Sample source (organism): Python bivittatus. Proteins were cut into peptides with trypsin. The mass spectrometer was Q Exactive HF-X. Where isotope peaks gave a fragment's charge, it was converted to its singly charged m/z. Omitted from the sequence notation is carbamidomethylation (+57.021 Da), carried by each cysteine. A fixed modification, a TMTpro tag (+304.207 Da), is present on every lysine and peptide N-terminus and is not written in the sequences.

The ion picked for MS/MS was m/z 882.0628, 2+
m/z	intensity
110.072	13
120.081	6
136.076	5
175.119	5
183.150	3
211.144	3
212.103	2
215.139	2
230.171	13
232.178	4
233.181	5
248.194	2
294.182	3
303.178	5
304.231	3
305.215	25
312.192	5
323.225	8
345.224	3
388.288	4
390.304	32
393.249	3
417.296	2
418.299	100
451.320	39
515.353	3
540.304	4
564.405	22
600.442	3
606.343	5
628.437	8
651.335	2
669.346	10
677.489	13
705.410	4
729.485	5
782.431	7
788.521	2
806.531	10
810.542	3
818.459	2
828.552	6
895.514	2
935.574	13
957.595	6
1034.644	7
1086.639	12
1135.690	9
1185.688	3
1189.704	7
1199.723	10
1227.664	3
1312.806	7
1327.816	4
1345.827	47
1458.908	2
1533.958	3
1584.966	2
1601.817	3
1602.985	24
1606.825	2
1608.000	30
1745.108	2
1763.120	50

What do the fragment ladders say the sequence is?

Precursor neutral mass is 1762.111 Da (m/z 882.0628, charge state 2+).

Stepping through the y ions from the C-terminus, beginning from water plus a proton (19.018):
y1 451.320: +432.302 = K(+304.21)
y2 564.405: +113.085 = L/I
y3 677.489: +113.084 = L/I
y4 806.531: +129.042 = E
y5 935.574: +129.043 = E
y6 1034.644: +99.070 = V
y7 1135.690: +101.046 = T
y9 1345.827: +210.137 = possibly L/I + P (order not shown)
Interval from the last y ion to the full peptide (MH+): 417.29 = L/I with the terminal +304.21

Reading the b ions from the N-terminus, with a proton (1.007) as the start:
b1 418.299: +417.292 = L/I with the terminal +304.21
b2 515.353: +97.054 = P
b3 628.437: +113.084 = L/I
b4 729.485: +101.048 = T
b5 828.552: +99.067 = V
b6 957.595: +129.043 = E
b7 1086.639: +129.044 = E
b8 1199.723: +113.084 = L/I
b9 1312.806: +113.083 = L/I
From the final b ion to the whole peptide (MH+ minus water): 432.30 = K(+304.21)

The peptide assignment is LPLTVEEILK, for which the calculated mass is 1762.110 Da. Telling L from I takes more than these masses.

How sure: high
Fragment ions:
418.299	b1+
1763.120	parent+
1345.827	y9+
451.320	y1+
390.304	a1+
305.215	tag ion
564.405	y2+
935.574	y5+
677.489	y3+
1086.639	b7+
1199.723	b8+
806.531	y4+
669.346	internal PLTVEE
1135.690	y7+
628.437	b3+
1312.806	b9+
1034.644	y6+
957.595	b6+
828.552	b5+
312.192	internal PLT
729.485	b4+
1327.816	y9-H2O+
540.304	internal PLTVE
183.150	internal PL-CO
810.542	b5-H2O+
515.353	b2+
294.182	internal PLT-H2O
211.144	internal PL
600.442	a3+
215.139	internal LT
788.521	y4-H2O+